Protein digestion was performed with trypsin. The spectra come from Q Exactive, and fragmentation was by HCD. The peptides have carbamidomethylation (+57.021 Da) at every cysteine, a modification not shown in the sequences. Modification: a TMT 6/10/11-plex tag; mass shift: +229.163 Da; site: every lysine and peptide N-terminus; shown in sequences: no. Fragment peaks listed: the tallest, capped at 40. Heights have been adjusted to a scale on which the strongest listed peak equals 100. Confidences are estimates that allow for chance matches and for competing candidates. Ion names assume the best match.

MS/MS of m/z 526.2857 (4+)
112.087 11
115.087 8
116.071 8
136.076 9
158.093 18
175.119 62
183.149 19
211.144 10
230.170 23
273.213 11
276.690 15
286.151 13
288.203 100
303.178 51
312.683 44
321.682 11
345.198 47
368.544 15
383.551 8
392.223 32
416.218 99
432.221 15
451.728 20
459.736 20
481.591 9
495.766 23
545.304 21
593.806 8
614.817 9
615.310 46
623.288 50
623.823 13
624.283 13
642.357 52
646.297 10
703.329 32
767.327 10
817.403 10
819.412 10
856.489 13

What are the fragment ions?
112.09 is Imm-R-NH3, 136.08 is Imm-Y, 158.09 is y(1)-NH3, 175.12 is y(1), 183.15 is int(PL-CO), 211.14 is int(PL), 230.17 is tag ion, 286.15 is y(2)-NH3, 303.18 is y(2), 321.68 is y(5)^2, 345.20 is b(1), 416.22 is b(8)^3, 432.22 is y(3), 459.74 is b(5)-NH3^2, 545.30 is y(4), 614.82 is b(8)-H2O^2, 615.31 is b(8)-NH3^2, 623.29 is b(3), 623.82 is b(8)^2, 642.36 is y(5), 856.49 is y(7)

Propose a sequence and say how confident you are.
  DYDRRPVDITPLEQR	secure

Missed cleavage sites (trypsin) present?
1 missed, following R4.

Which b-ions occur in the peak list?
b1, b3 and b8.

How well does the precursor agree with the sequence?
The calculated value is m/z 526.2853, and the resulting error is +0.8 ppm.